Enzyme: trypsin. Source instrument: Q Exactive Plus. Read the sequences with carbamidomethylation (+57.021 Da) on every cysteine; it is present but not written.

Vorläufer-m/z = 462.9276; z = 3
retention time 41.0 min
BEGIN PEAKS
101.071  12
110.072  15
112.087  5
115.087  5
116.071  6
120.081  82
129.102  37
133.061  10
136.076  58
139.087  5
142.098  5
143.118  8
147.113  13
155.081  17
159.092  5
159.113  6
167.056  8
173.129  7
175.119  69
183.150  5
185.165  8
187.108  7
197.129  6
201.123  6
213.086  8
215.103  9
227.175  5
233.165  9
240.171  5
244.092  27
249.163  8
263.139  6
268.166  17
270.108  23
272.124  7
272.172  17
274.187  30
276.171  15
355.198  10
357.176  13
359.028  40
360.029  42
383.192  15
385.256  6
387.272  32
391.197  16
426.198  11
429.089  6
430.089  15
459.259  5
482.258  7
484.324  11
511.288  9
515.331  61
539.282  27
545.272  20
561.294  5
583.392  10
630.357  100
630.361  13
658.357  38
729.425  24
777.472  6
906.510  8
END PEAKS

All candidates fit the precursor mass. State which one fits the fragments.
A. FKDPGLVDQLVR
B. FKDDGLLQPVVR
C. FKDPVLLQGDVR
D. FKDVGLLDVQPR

Candidate A. Totals of matched b and y ions: 10 for A, 4 for B, 4 for C and 4 for D.

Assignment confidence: 99%
Peak annotations:
mz,ion
101.071,imm Q
112.087,imm R-NH3
120.081,imm F
155.081,internal-PG
175.119,y1
187.108,internal-VD-CO
213.086,internal-DP
215.103,internal-VD
244.092,internal-DQ
268.166,internal-PGL
270.108,internal-DPG
274.187,y2
276.171,b2
357.176,internal-DQL
383.192,internal-DPGL
387.272,y3
391.197,b3
482.258,internal-PGLVD
515.331,y4
545.272,b5
630.357,y5
630.361,a6
658.357,b6
729.425,y6